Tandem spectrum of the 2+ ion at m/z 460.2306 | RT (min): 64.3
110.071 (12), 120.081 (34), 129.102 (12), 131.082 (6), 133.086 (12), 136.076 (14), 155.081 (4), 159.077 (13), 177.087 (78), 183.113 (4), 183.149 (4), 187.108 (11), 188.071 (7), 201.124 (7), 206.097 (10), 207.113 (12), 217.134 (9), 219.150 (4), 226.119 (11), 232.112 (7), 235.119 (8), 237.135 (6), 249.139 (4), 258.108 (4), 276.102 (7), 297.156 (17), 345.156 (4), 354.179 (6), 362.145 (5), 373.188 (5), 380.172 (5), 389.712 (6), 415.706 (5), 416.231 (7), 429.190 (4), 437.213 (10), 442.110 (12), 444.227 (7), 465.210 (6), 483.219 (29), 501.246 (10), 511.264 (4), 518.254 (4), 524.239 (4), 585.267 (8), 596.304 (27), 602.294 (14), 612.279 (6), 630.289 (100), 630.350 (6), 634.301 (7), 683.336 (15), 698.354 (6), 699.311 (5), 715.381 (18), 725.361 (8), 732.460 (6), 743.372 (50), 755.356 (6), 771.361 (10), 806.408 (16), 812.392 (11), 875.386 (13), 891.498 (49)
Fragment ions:
y2 177.087
b4 373.188
b5 444.227
b6 501.246
b7 630.289
b8 743.372
y2-H2O 159.077
b7-H2O 612.279
b8-H2O 725.361
b9-H2O 812.392
a2 217.134
a5 416.231
a7 602.294
a8 715.381
int(PG) 155.081
int(IS-H2O) 183.113
int(IS) 201.124
int(PGA) 226.119
int(AGE) 258.108
int(PGAA) 297.156
int(PGAAG) 354.179
int(PGAAGE) 483.219
immonium F 120.081
Likeliest peptide: FPGAAGEISA
Match confidence: moderate
Other possibilities: KWEGELGT (very low)
Neutral mass: 918.447 Da

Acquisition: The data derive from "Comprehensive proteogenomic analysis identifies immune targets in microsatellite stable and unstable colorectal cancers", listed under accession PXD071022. Sample organism: Homo sapiens. Recorded for this sample: material: primary tumor tissue (colon); clinical group: colorectal adenocarcinoma; extract: HLA class I peptides (W6/32 immunoprecipitation). There was no protease digestion in this experiment. Tandem mass spectra were obtained on Orbitrap Ascend.